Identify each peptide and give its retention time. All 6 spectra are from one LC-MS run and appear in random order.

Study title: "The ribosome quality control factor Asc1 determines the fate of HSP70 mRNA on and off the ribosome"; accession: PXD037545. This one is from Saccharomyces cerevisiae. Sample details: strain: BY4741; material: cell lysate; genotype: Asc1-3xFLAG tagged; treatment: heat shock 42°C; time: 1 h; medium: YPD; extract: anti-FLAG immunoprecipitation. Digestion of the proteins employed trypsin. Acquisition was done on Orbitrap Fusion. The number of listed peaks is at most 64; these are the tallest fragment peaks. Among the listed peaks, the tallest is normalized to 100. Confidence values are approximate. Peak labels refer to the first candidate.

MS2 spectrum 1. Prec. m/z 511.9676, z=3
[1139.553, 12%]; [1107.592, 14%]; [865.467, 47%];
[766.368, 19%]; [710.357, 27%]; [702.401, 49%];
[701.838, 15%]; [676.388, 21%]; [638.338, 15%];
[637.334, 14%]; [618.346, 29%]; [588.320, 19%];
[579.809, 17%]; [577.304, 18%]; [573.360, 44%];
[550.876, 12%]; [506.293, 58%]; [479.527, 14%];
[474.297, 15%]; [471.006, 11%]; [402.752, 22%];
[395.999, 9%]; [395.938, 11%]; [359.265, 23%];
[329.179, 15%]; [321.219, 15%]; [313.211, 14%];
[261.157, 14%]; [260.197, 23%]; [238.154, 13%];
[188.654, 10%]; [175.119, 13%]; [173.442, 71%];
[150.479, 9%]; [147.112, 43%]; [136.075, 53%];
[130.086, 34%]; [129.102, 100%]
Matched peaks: 129.10 = y1-H2O+, 130.09 = y1-NH3+, 136.08 = Imm-Y, 147.11 = y1+, 260.20 = y2+, 359.27 = y3+, 474.30 = y4+, 506.29 = precursor-NH3+++, 573.36 = y5+, 579.81 = b10-NH3++, 588.32 = b10++, 618.35 = y10++, 702.40 = y6+, 865.47 = y7+, 1107.59 = y9+
Putative peptide: KAVKELYEVDVLK
How sure: 0.99
Eluted at 34.6 min

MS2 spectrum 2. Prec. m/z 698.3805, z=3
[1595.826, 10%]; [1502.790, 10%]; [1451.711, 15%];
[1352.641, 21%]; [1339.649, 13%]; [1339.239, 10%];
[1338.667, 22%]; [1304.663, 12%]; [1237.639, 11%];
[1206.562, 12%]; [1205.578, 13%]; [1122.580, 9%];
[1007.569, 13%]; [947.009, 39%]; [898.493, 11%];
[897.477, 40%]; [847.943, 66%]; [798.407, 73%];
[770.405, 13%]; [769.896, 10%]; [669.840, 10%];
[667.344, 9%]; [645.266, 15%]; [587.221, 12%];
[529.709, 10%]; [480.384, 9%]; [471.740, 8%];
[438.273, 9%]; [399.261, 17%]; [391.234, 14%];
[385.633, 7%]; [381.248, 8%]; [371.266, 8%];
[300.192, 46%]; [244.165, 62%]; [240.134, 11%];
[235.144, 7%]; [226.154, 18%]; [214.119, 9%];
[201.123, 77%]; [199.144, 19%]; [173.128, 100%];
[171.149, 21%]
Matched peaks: 171.15 = int VV-CO, 173.13 = a2+, 199.14 = int VV, 201.12 = b2+, 226.15 = y2-H2O+, 244.17 = y2+, 300.19 = b3+, 371.27 = a4+, 381.25 = b4-H2O+, 391.23 = y3+, 399.26 = b4+, 667.34 = y5+, 669.84 = y11++, 769.90 = y13++, 770.41 = y13++ 13C, 798.41 = y14++, 847.94 = y15++, 897.48 = y16++, 947.01 = y17++, 1007.57 = y8+, 1338.67 = y11+
Putative peptide: TVVVVGTVTDDARIFEFPK
How sure: 0.99
Eluted at 69.2 min

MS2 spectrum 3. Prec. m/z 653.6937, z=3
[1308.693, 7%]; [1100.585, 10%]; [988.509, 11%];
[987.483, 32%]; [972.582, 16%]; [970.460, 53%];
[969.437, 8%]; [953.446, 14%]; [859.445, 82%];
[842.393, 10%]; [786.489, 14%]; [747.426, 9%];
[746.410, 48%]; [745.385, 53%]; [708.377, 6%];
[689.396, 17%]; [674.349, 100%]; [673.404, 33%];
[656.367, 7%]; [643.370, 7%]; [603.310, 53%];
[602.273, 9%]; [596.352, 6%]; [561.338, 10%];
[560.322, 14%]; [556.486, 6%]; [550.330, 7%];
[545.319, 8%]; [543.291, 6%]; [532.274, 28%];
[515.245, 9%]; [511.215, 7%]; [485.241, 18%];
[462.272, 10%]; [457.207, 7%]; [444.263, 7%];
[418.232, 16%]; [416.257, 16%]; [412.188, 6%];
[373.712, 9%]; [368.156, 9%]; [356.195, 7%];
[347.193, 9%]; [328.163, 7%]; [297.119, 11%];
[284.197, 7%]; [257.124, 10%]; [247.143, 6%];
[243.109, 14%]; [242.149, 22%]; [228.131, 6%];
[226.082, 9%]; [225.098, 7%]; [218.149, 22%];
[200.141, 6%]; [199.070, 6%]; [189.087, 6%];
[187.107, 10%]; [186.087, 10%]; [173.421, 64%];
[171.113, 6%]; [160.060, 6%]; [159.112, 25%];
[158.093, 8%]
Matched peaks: 158.09 = int QG-CO, 159.11 = a2+, 171.11 = int GL, 186.09 = int QG, 187.11 = b2+, 200.14 = y2-H2O+, 218.15 = y2+, 242.15 = int LQ, 243.11 = int QN, 247.14 = int FV, 257.12 = int NAA, 284.20 = int GLL, 328.16 = int NAAA, 347.19 = y3+, 356.20 = int LQN, 373.71 = b7++, 418.23 = y4+, 444.26 = b4-H2O+, 462.27 = b4+, 485.24 = y10-H2O++, 515.25 = y5-NH3+, 532.27 = y5+, 561.34 = b5+, 603.31 = y6+, 643.37 = b12++, 674.35 = y7+, 689.40 = b6+, 745.39 = y8+, 746.41 = b7+, 842.39 = y9-NH3+, 970.46 = y10-NH3+, 972.58 = b9+, 987.48 = y10+, 1100.59 = y11+
Putative peptide: SVKFVQGLLQNAAANAEAK
How sure: 0.99
Eluted at 56.4 min

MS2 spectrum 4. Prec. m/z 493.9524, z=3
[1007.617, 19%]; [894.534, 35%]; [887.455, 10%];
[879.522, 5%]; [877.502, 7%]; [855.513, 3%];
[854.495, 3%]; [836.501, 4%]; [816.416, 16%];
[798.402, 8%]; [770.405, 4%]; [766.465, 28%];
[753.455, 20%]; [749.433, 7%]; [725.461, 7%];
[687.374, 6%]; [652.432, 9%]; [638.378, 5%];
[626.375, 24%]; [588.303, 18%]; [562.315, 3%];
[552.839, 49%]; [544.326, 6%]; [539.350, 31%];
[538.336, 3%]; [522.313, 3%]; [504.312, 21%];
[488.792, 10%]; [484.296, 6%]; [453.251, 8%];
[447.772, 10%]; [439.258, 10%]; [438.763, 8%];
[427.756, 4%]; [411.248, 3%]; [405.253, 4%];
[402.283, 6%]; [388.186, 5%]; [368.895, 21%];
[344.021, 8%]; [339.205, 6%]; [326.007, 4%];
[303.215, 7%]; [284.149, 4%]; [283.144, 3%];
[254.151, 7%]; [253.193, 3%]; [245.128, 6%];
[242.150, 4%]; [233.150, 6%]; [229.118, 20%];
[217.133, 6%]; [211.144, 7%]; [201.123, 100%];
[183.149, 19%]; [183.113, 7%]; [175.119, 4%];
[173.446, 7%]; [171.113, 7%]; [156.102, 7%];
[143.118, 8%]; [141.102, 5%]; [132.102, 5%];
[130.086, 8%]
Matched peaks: 130.09 = y1-NH3+, 183.15 = int PL-CO, 201.12 = a2+, 211.14 = int PL, 217.13 = int FP-CO, 229.12 = b2+, 242.15 = int LQ, 245.13 = int FP, 303.22 = y2+, 339.21 = int PLQ, 368.90 = y9+++, 402.28 = y3+, 439.26 = y7-NH3++, 447.77 = y7++, 453.25 = int PLQN, 504.31 = y8++, 522.31 = y4-NH3+, 539.35 = y4+, 544.33 = y9-NH3++, 552.84 = y9++, 626.38 = y10++, 652.43 = y5+, 749.43 = y6-NH3+, 766.47 = y6+, 877.50 = y7-NH3+, 894.53 = y7+, 1007.62 = y8+
Putative peptide: DIFPLQNIHVRK
How sure: 0.99
Eluted at 43.0 min

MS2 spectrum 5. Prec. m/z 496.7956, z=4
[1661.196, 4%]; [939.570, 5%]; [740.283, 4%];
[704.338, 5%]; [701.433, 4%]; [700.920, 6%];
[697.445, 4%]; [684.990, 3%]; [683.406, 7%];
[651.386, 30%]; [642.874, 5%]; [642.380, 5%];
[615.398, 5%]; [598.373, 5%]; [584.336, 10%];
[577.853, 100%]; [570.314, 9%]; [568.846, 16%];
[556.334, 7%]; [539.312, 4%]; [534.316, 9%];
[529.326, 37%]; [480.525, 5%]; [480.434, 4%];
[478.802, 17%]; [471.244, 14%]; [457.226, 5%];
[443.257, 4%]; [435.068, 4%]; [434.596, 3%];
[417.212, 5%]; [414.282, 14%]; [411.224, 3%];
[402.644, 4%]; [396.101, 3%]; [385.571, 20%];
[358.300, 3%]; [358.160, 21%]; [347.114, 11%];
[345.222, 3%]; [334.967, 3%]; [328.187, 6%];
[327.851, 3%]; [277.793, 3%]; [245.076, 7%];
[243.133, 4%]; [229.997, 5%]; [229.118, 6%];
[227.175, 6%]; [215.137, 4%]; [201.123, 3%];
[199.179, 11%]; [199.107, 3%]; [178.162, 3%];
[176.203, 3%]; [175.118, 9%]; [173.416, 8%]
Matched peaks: 175.12 = y1+, 199.11 = int PT, 199.18 = a2+, 201.12 = int DL-CO, 215.14 = int LE-CO, 227.18 = b2+, 229.12 = int DL, 243.13 = int LE, 245.08 = int ED, 328.19 = int DLV, 358.16 = int LED, 385.57 = y10+++, 414.28 = y7++, 434.60 = y11+++, 457.23 = int EDLV, 471.24 = b4+, 478.80 = y8++, 529.33 = y9++, 568.85 = y10-H2O++, 577.85 = y10++, 598.37 = y5-NH3+, 615.40 = y5+, 642.38 = y11-H2O++, 642.87 = y11-NH3++, 651.39 = y11++, 697.45 = y6-NH3+, 700.92 = y12++, 939.57 = y8-NH3+
Putative peptide: ILEDLVFPTEIVGKRVR
How sure: 0.99
Eluted at 61.8 min

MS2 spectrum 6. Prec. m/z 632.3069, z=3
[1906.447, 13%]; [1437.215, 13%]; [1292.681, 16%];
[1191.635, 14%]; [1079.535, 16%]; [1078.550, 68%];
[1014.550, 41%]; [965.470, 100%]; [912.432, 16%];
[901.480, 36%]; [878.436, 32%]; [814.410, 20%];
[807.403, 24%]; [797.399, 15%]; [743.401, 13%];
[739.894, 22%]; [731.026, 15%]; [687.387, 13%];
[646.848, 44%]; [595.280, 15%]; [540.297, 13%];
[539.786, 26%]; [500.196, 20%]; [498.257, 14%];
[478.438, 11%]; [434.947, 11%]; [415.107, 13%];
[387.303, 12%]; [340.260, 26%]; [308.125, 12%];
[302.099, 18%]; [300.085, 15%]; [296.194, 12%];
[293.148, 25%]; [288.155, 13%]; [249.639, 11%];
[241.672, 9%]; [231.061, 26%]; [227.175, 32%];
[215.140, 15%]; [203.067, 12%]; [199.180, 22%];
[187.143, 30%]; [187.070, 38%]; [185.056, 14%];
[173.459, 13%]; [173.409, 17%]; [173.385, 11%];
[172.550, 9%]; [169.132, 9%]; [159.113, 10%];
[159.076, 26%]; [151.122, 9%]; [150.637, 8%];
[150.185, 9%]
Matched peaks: 159.08 = a2+, 185.06 = int DS-H2O, 187.07 = b2+, 187.14 = int TI-CO, 199.18 = int II-CO, 203.07 = int DS, 215.14 = int TI, 227.18 = int II, 231.06 = int DD, 288.16 = int SVT, 302.10 = b3+, 539.79 = y10++, 646.85 = y12++, 739.89 = y14++, 743.40 = y7-CH4SO+, 797.40 = y15++, 807.40 = y7+, 878.44 = y8+, 912.43 = y17++, 965.47 = y9+, 1014.55 = y10-CH4SO+, 1078.55 = y10+, 1191.64 = y11+, 1292.68 = y12+
Putative peptide: ADDDSVTIISAGNDKM[Oxidation]VK
How sure: 0.99
Eluted at 29.9 min